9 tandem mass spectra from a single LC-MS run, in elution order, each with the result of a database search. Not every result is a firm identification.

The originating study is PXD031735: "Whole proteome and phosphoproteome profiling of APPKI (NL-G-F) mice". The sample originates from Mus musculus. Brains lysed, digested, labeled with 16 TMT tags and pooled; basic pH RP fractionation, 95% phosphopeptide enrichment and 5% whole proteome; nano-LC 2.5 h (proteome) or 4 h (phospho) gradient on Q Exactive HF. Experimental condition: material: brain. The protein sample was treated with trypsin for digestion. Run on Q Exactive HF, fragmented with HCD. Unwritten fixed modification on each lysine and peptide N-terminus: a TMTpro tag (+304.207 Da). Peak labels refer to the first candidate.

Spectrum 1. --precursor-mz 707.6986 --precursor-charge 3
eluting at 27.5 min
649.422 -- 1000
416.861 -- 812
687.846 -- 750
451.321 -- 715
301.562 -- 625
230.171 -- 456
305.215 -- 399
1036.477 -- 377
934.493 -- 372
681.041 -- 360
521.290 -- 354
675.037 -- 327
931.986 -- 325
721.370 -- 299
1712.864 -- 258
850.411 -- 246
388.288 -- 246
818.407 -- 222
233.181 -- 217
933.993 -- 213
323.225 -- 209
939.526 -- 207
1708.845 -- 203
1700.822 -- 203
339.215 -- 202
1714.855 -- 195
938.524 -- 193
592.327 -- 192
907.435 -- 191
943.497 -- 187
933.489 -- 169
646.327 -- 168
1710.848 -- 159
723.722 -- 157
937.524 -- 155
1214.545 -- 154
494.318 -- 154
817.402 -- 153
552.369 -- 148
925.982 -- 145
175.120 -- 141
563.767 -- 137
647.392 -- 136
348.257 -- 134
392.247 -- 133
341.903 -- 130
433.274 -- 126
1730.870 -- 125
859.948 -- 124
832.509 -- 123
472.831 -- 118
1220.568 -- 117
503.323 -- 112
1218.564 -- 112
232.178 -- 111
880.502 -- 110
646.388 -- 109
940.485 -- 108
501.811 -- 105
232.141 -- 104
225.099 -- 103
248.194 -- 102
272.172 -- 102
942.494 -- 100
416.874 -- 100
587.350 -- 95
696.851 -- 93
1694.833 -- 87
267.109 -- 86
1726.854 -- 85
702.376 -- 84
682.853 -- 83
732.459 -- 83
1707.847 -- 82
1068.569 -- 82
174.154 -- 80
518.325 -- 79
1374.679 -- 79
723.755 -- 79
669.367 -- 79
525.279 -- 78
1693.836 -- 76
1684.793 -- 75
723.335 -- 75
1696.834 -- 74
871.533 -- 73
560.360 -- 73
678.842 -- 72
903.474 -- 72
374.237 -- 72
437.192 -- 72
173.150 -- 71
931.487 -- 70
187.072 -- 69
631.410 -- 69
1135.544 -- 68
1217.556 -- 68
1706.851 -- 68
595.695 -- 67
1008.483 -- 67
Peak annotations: 451.32 y1 | 552.37 y2 | 649.42 y3 | 392.25 b1 | 521.29 b2 | 592.33 b3 | 721.37 b4 | 850.41 b5 | 907.44 b6 | 1036.48 b7 | 1135.54 b8 | 646.33 b9^2 | 631.41 y3-H2O | 732.46 y4-H3PO4 | 1068.57 y6-NH3 | 494.32 y6-H3PO4^2 | 587.35 y8-H3PO4^2 | 1374.68 b10-H3PO4 | 687.85 b10-H3PO4^2 | 1008.48 a7 | 675.04 parent-H3PO4^3 | 437.19 internal VRT(ph) | 305.22 intact tag
Likeliest peptide: SEAEEGEVRT(ph)PTK (99%)
Formula: C74[13C]14H148N19[15N]4O34P
Calculated mass: 2120.0648 Da
Backbone bonds with an ion: 12 of 12
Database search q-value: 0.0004

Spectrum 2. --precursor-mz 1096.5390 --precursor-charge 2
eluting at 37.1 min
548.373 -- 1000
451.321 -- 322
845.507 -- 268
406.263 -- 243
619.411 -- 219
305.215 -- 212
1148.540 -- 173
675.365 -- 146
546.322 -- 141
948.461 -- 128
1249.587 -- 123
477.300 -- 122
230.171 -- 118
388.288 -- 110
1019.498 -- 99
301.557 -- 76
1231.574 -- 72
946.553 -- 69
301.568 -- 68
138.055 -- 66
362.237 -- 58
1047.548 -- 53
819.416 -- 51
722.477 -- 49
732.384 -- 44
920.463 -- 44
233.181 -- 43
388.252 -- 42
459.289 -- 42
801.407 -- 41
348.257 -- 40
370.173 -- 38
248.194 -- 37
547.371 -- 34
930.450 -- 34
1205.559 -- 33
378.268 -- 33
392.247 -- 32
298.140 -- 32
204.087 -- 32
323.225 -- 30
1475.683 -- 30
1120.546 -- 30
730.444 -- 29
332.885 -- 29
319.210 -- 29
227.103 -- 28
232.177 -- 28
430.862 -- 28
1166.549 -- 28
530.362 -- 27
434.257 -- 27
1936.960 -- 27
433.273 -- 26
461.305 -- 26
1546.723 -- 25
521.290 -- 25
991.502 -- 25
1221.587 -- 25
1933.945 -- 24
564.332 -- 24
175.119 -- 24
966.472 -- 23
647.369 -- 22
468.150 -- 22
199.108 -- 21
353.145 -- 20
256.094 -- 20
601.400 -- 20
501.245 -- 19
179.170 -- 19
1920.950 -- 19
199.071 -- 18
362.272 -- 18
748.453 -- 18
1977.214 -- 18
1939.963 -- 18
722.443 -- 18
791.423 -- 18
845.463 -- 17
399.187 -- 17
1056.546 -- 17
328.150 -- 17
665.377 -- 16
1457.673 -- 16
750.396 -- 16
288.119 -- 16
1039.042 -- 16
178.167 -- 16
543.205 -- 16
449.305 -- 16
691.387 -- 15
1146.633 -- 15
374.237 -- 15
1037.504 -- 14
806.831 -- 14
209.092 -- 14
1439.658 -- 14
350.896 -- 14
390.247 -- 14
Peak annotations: 451.32 y1 | 548.37 y2 | 619.41 y3 | 748.45 y4 | 845.51 y5 | 946.55 y6 | 1146.63 y8 | 406.26 b1 | 477.30 b2 | 564.33 b3 | 750.40 b5 | 530.36 y2-H2O | 601.40 y3-H2O | 730.44 y4-H2O | 459.29 b2-H2O | 546.32 b3-H2O | 675.37 b4-H2O | 732.38 b5-H2O | 819.42 b6-H3PO4 | 948.46 b7-H3PO4 | 1019.50 b8-H3PO4 | 1148.54 b9-H3PO4 | 1249.59 b10-H3PO4 | 1475.68 b12-H3PO4 | 1546.72 b13-H3PO4 | 378.27 a1 | 449.31 a2 | 1047.55 parent-H3PO4^2 | 199.11 internal TP | 209.09 internal PE-H2O | 227.10 internal PE | 288.12 internal ASE | 298.14 internal PEA | 328.15 internal ETP | 399.19 internal AETP | 305.22 intact tag
Likeliest peptide: TASEGS(ph)EAETPEAPK (90%); alternatively TAS(ph)EGSEAETPEAPK (10%)
Formula: C77[13C]14H149N18[15N]4O37P
Calculated mass: 2191.0543 Da
Backbone bonds with an ion: 11 of 14

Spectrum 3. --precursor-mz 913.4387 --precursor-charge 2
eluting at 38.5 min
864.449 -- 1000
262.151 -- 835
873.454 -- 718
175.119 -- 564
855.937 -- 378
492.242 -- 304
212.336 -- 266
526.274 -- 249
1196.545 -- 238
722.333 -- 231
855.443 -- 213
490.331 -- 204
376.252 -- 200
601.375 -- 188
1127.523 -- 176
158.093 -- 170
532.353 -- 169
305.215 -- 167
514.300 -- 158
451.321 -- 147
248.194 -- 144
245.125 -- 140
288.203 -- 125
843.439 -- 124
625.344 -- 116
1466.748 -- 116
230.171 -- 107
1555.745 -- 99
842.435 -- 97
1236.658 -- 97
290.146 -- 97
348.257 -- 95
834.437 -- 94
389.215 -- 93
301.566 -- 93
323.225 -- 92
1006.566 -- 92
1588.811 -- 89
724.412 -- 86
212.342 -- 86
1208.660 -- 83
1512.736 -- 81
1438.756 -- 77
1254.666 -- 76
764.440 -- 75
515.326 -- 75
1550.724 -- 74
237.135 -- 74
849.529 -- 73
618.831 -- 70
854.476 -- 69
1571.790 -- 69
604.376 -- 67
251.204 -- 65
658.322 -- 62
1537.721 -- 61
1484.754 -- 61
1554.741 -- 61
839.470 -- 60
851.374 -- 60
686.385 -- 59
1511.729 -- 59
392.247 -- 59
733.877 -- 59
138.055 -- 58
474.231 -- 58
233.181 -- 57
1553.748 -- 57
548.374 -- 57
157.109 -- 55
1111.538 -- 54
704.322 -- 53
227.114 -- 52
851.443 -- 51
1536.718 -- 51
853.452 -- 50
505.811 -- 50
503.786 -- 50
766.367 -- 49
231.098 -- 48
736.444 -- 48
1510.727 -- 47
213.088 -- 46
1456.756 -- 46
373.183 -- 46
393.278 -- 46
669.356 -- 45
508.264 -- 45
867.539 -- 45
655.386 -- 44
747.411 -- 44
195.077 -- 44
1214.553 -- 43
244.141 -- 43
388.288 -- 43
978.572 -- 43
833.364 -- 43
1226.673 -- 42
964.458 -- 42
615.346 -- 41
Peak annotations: 175.12 y1 | 262.15 y2 | 492.24 y4 | 722.33 y6 | 851.37 y7 | 964.46 y8 | 1127.52 y9 | 376.25 b1 | 532.35 b2 | 157.11 y1-H2O | 158.09 y1-NH3 | 244.14 y2-H2O | 245.13 y2-NH3 | 373.18 y3-H2O | 474.23 y4-H2O | 704.32 y6-H2O | 833.36 y7-H2O | 1196.55 y10-H3PO4 | 515.33 b2-NH3 | 601.38 b3-H3PO4 | 764.44 b4-H3PO4 | 1006.57 b6-H3PO4 | 503.79 b6-H3PO4^2 | 1236.66 b8-H3PO4 | 618.83 b8-H3PO4^2 | 669.36 b9-H3PO4^2 | 1466.75 b10-H3PO4 | 733.88 b10-H3PO4^2 | 348.26 a1 | 864.45 parent-H3PO4^2 | 213.09 internal ET-H2O | 231.10 internal ET | 305.22 intact tag
Likeliest peptide: ARS(ph)YIETETESR (99%)
Formula: C67[13C]7H122N19[15N]2O30P
Calculated mass: 1824.8580 Da
Backbone bonds with an ion: 9 of 11
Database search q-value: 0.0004

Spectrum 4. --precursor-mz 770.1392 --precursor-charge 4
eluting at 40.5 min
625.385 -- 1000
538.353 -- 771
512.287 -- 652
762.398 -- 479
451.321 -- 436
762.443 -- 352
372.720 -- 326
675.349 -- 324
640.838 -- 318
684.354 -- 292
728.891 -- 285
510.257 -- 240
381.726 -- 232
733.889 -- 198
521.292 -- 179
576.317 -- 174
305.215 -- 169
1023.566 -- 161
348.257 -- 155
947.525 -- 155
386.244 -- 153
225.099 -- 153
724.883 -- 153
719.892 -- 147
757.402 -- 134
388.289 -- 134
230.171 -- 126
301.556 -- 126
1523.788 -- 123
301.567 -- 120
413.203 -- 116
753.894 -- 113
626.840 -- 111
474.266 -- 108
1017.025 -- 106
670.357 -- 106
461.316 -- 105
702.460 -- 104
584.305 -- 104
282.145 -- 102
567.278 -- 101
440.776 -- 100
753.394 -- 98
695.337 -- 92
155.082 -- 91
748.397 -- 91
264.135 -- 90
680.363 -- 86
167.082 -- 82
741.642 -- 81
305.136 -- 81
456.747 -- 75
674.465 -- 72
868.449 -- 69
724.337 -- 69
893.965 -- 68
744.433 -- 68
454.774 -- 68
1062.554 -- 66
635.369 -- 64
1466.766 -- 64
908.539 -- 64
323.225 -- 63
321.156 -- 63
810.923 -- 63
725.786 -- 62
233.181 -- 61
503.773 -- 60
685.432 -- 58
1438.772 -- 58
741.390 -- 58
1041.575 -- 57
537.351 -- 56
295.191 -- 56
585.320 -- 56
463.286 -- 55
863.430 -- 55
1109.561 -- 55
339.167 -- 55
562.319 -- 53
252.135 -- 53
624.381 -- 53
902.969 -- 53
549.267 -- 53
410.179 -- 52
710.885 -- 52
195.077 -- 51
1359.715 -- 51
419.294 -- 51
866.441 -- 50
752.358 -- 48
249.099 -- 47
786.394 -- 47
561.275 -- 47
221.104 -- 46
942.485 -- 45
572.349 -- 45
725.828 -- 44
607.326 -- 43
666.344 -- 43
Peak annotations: 451.32 y1 | 538.35 y2 | 625.39 y3 | 762.44 y4 | 381.73 y4^2 | 947.53 y6 | 474.27 y6^2 | 1062.55 y7 | 1359.72 y10 | 680.36 y10^2 | 728.89 y11^2 | 757.40 y12^2 | 461.32 b1 | 295.19 b2^2 | 702.46 b3 | 561.28 b6^2 | 744.43 y4-H2O | 372.72 y4-H2O^2 | 1438.77 y11-H2O | 719.89 y11-H2O^2 | 748.40 y12-H2O^2 | 572.35 b2-NH3 | 685.43 b3-NH3 | 386.24 b4-H3PO4^2 | 908.54 b5-H3PO4 | 454.77 b5-H3PO4^2 | 1023.57 b6-H3PO4 | 512.29 b6-H3PO4^2 | 576.32 b7-H3PO4^2 | 640.84 b8-H3PO4^2 | 684.35 b9-H3PO4^2 | 724.34 b9-H2O^2 | 1466.77 b10-H3PO4 | 733.89 b10-H3PO4^2 | 1523.79 b11-H3PO4 | 762.40 b11-H3PO4^2 | 810.92 b12-H3PO4^2 | 902.97 b14-H3PO4^2 | 1017.03 b16-H3PO4^2 | 1109.56 b18-H3PO4^2 | 674.47 a3 | 155.08 internal GP | 225.10 internal HS | 252.14 internal GPP | 264.14 internal PPS-H2O | 282.15 internal PPS | 339.17 internal GPPS | 410.18 internal GQHS | 413.20 internal PSLD | 510.26 internal PPSLD | 567.28 internal PPSLDG | 305.22 intact tag
Likeliest peptide: RQLS(ph)HDQESVGPPSLDGQHSSK (99%)
Formula: C114[13C]14H208N35[15N]4O46P
Calculated mass: 3076.5224 Da
Backbone bonds with an ion: 13 of 21

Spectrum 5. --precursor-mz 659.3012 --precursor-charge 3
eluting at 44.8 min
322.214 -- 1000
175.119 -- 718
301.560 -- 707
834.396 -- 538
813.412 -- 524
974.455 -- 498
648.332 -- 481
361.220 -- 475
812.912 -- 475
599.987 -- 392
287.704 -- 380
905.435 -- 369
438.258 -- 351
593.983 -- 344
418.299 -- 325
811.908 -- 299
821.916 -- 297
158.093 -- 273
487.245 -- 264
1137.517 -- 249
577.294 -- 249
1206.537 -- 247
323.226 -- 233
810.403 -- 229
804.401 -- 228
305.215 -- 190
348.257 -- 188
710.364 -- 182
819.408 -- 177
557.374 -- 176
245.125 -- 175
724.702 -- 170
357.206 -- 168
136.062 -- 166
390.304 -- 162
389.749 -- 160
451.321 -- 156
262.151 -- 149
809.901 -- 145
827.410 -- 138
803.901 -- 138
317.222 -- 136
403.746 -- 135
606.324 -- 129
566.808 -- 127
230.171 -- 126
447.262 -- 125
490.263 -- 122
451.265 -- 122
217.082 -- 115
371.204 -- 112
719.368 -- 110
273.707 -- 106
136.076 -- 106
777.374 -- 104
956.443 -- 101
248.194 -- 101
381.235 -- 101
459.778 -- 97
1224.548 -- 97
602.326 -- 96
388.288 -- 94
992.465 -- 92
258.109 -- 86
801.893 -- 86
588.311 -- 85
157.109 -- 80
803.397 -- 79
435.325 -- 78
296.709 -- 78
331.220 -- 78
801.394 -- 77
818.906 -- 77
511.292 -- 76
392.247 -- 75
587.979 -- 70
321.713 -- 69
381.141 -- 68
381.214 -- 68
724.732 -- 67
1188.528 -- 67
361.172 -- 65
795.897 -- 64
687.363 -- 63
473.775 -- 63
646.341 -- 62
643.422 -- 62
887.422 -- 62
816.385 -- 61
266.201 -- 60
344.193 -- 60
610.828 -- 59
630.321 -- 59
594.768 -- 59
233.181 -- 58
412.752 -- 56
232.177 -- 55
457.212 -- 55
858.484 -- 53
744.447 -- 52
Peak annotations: 175.12 y1 | 262.15 y2 | 361.22 y3 | 490.26 y4 | 577.29 y5 | 648.33 y6 | 777.37 y7 | 834.40 y8 | 905.44 y9 | 418.30 b1 | 287.70 b2^2 | 371.20 b3^2 | 157.11 y1-H2O | 158.09 y1-NH3 | 245.13 y2-NH3 | 344.19 y3-NH3 | 630.32 y6-H2O | 816.39 y8-H2O | 974.46 y10-H3PO4 | 1137.52 y11-H3PO4 | 557.37 b2-NH3 | 643.42 b3-H3PO4 | 322.21 b3-H3PO4^2 | 403.75 b4-H3PO4^2 | 487.25 b5-H3PO4^2 | 390.30 a1 | 217.08 internal SE | 258.11 internal AGE | 136.08 immonium Y | 305.22 intact tag
Likeliest peptide: LRS(ph)YS(ph)AGEASEVSR (98%)
Formula: C70[13C]7H129N21[15N]2O33P2
Calculated mass: 1974.8774 Da
Backbone bonds with an ion: 12 of 13

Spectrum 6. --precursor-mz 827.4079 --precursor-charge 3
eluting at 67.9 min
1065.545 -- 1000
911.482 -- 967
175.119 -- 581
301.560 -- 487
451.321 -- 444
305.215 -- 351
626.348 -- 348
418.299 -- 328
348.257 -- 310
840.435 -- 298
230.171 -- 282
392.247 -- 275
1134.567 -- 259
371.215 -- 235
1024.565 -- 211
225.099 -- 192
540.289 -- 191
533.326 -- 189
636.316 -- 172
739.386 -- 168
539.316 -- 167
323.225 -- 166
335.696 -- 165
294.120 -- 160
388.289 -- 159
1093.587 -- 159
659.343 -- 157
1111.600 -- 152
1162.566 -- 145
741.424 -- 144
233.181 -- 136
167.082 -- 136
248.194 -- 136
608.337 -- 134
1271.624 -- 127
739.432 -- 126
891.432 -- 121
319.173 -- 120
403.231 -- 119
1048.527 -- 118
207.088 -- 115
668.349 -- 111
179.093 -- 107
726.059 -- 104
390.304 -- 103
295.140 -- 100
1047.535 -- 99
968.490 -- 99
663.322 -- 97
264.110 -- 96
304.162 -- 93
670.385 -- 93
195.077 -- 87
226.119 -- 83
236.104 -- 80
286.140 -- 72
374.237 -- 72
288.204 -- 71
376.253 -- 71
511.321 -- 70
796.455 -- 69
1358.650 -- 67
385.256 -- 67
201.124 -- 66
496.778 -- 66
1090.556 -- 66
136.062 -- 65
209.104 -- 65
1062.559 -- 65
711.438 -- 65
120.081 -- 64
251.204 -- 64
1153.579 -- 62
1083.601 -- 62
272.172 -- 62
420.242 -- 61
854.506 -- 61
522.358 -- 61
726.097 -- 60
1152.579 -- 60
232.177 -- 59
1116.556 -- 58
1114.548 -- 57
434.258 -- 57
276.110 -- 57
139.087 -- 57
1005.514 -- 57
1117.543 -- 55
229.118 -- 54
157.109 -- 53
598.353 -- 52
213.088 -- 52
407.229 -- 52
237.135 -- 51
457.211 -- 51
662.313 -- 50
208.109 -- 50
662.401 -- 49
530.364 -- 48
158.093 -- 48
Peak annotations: 175.12 y1 | 304.16 y2 | 403.23 y3 | 540.29 y4 | 668.35 y5 | 739.39 y6 | 840.44 y7 | 968.49 y8 | 1065.55 y9 | 392.25 b1 | 539.32 b2 | 626.35 b3 | 739.43 b4 | 796.46 b5 | 911.48 b6 | 1024.57 b7 | 1111.60 b8 | 157.11 y1-H2O | 158.09 y1-NH3 | 1047.54 y9-H2O | 1048.53 y9-NH3 | 1134.57 y10-H3PO4 | 1271.62 y11-H3PO4 | 636.32 y11-H3PO4^2 | 1358.65 y12-H3PO4 | 608.34 b3-H2O | 1093.59 b8-H2O | 659.34 b10-H3PO4^2 | 511.32 a2 | 598.35 a3 | 711.44 a4 | 1083.60 a8 | 201.12 internal SL | 207.09 internal SH-H2O | 225.10 internal SH | 226.12 internal PQ | 229.12 internal DL | 237.14 internal HV | 286.14 internal LGD | 663.32 internal PQTAQH | 120.08 immonium F | 305.22 intact tag
Likeliest peptide: SFSLGDLSHS(ph)PQTAQHVER (90%)
Formula: C97[13C]7H164N29[15N]2O37P
Calculated mass: 2479.1818 Da
Backbone bonds with an ion: 17 of 18

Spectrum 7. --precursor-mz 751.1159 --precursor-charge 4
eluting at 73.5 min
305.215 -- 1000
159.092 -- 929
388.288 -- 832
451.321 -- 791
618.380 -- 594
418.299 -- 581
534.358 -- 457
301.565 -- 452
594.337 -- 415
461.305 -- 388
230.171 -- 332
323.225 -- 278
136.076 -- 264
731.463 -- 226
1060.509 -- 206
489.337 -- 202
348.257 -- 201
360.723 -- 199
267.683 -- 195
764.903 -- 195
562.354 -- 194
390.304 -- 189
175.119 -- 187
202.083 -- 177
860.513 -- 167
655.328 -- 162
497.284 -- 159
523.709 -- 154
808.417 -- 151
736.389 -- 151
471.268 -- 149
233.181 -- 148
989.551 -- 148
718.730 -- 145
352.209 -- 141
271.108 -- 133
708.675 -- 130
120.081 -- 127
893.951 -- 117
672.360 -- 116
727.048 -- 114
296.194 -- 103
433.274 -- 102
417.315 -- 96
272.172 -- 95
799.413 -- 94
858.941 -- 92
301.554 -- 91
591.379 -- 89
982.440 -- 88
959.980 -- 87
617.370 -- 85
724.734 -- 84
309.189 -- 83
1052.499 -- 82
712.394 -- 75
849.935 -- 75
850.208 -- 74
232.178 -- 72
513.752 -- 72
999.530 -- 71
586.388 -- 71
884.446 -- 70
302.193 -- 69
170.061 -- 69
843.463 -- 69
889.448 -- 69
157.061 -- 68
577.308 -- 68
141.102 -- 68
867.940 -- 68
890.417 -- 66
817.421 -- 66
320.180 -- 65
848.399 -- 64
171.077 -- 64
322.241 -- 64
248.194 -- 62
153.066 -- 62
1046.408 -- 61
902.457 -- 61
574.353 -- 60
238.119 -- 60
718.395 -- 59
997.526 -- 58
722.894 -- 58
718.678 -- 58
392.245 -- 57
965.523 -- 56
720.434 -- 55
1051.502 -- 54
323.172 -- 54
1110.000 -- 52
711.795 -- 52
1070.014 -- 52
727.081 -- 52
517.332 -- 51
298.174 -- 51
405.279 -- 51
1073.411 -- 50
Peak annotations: 451.32 y1 | 418.30 b1 | 489.34 b2 | 618.38 b3 | 731.46 b4 | 860.51 b5 | 989.55 b6 | 534.36 y2-CH4SO | 720.43 y3-CH4SO | 672.36 b9-H3PO4^2 | 736.39 b10-H3PO4^2 | 764.90 b11-H3PO4^2 | 808.42 b12-H3PO4^2 | 848.40 b12-H2O^2 | 858.94 b13-H3PO4^2 | 902.46 b14-H3PO4^2 | 1060.51 b17-H3PO4^2 | 390.30 a1 | 159.09 immonium W | 305.22 intact tag
Likeliest peptide: IAELEEERS(ph)QGSTSNSDWM(ox)K (90%)
Formula: C110[13C]14H200N29[15N]4O48PS
Calculated mass: 3000.4033 Da
Backbone bonds with an ion: 7 of 19

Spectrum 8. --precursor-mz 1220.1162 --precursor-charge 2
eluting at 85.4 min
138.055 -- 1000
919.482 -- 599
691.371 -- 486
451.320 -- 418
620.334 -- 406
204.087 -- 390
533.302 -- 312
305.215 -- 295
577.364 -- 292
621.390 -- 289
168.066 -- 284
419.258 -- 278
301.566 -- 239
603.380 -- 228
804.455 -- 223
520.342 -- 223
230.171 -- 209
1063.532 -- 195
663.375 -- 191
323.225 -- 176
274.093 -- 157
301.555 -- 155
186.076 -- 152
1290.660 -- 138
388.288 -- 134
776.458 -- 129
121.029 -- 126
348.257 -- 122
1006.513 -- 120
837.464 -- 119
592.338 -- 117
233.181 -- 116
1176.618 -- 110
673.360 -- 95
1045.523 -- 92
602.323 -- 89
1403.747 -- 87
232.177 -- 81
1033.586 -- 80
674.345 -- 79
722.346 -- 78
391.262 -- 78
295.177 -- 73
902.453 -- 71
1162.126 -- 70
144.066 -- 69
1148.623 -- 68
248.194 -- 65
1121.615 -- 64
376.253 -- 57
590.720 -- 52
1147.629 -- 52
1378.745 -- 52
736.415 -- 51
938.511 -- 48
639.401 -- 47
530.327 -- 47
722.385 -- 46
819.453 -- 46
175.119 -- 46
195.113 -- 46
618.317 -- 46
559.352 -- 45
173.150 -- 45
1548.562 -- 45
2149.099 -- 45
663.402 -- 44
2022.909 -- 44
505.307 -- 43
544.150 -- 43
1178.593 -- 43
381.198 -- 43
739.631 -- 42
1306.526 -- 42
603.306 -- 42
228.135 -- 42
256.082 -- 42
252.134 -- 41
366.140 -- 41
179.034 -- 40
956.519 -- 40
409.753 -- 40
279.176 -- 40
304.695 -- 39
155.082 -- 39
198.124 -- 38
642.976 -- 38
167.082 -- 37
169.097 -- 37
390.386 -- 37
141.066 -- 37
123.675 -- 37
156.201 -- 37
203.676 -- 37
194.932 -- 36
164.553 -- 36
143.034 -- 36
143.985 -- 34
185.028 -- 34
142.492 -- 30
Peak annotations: 451.32 y1 | 618.32 y2 | 419.26 b1 | 533.30 b2 | 620.33 b3 | 691.37 b4 | 804.46 b5 | 919.48 b6 | 1006.51 b7 | 1063.53 b8 | 1176.62 b9 | 1290.66 b10 | 1403.75 b11 | 520.34 y2-H3PO4 | 621.39 y3-H3PO4 | 736.42 y4-H3PO4 | 837.46 y5-H3PO4 | 938.51 y6-H3PO4 | 602.32 b3-H2O | 603.31 b3-NH3 | 673.36 b4-H2O | 674.35 b4-NH3 | 902.45 b6-NH3 | 1045.52 b8-H2O | 391.26 a1 | 505.31 a2 | 592.34 a3 | 663.38 a4 | 776.46 a5 | 1148.62 a9 | 228.14 internal IN | 305.22 intact tag
Likeliest peptide: NNSAIDSGINLTTDTS(ph)K (99%)
Formula: C86[13C]14H170N23[15N]4O40P
Calculated mass: 2438.2187 Da
Backbone bonds with an ion: 13 of 16

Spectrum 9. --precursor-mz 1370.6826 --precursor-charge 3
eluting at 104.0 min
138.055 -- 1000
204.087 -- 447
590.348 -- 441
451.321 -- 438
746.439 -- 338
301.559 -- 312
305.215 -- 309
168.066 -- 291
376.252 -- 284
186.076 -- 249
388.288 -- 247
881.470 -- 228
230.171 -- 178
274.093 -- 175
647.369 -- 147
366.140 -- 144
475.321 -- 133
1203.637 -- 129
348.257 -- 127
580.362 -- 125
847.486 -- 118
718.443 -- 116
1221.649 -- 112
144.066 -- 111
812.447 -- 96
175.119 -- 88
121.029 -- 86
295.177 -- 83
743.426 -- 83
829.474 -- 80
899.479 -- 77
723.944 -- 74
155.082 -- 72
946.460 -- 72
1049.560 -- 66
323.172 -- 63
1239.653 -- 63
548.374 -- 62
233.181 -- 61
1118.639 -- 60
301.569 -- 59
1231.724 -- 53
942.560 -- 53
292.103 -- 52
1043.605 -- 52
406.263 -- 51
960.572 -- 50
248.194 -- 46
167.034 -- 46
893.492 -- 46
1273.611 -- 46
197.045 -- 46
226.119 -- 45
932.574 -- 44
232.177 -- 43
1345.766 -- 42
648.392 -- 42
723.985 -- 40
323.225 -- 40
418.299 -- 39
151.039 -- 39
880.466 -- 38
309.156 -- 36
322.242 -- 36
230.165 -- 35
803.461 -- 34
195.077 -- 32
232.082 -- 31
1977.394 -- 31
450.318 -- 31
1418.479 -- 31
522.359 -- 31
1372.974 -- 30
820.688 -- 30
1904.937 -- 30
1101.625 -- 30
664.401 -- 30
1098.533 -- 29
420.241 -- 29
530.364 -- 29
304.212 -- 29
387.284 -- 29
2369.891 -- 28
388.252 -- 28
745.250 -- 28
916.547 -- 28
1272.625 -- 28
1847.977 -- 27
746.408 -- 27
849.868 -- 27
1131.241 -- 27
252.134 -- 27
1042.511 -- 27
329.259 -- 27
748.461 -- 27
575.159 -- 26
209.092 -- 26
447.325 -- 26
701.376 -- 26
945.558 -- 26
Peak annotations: 451.32 y1 | 580.36 y2 | 743.43 y3 | 376.25 b1 | 475.32 b2 | 590.35 b3 | 647.37 b4 | 746.44 b5 | 847.49 b6 | 960.57 b7 | 1118.64 b9 | 1231.72 b10 | 1345.77 b11 | 812.45 y4-H3PO4 | 899.48 y5-H3PO4 | 1239.65 y9-H3PO4 | 829.47 b6-H2O | 942.56 b7-H2O | 1043.61 b8-H2O | 348.26 a1 | 447.33 a2 | 718.44 a5 | 932.57 a7 | 305.22 intact tag
Likeliest peptide: AVDGVTLTGINQTGDQS(ph)GQNKPGSVSS(ph)YEK (45%); alternatively AVDGVTLTGINQT(ph)GDQSGQNKPGSVSS(ph)YEK (40%); alternatively AVDGVTLTGINQTGDQS(ph)GQNKPGSVS(ph)SYEK (5%); alternatively AVDGVTLTGINQT(ph)GDQSGQNKPGSVS(ph)SYEK (5%)